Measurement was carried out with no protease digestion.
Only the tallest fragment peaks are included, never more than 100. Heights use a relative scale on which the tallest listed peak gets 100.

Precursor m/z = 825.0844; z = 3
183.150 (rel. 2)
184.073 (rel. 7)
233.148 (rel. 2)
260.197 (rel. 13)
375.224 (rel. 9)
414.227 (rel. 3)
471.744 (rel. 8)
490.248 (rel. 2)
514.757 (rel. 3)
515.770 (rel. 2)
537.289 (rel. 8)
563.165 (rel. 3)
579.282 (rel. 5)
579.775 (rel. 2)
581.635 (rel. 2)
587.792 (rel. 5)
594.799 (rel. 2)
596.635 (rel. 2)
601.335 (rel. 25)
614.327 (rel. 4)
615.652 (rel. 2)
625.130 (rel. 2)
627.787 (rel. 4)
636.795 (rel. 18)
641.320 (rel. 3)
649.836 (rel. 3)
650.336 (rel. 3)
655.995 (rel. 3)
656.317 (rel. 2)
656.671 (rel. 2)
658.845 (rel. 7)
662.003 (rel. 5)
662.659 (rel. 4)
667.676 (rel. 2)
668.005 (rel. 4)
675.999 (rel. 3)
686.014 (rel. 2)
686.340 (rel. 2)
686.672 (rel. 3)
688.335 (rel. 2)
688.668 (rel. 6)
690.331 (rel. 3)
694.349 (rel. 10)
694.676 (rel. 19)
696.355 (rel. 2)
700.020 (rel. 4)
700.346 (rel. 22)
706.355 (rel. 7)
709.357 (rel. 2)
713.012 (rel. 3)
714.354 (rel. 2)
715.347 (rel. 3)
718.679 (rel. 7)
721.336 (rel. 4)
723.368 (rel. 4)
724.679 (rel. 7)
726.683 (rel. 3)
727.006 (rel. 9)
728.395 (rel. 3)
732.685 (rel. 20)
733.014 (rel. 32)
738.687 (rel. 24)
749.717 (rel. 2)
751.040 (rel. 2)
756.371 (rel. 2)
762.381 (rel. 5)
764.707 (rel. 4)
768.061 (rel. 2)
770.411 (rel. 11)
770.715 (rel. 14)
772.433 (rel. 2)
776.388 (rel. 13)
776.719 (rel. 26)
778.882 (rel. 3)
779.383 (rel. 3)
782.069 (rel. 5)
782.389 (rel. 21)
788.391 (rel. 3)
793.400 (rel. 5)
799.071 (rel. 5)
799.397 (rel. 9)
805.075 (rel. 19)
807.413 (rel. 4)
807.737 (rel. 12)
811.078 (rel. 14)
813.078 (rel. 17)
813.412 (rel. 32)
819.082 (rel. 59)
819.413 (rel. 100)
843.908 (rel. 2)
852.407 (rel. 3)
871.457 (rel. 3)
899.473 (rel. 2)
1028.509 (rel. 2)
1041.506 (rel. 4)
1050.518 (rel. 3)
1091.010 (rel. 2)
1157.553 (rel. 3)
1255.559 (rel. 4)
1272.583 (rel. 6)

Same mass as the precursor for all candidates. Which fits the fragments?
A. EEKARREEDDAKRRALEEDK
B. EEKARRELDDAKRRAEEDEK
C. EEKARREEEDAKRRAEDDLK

Result: C, EEKARREEEDAKRRAEDDLK. Matched b and y fragment ions: 7 for A, 3 for B and 16 for C.

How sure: 99%
Interpreted peaks: 260.197 is y2 | 375.224 is y3 | 490.248 is y4 | 514.757 is b8(2+) | 579.282 is b9(2+) | 601.335 is y10(2+) | 614.327 is b5 | 627.787 is b10-18(2+) | 636.795 is b10(2+) | 649.836 is y11-18(2+) | 650.336 is y11-17(2+) | 658.845 is y11(2+) | 690.331 is y6 | 696.355 is y17(3+) | 714.354 is y12-18(2+) | 723.368 is y12(2+) | 778.882 is y13-18(2+) | 779.383 is y13-17(2+) | 782.069 is y19(3+) | 819.082 is precursor-18(3+) | 819.413 is precursor-17(3+) | 843.908 is y14-17(2+) | 852.407 is y14(2+) | 899.473 is b7 | 1028.509 is b8 | 1041.506 is b17-17(2+) | 1157.553 is b9 | 1255.559 is b10-17 | 1272.583 is b10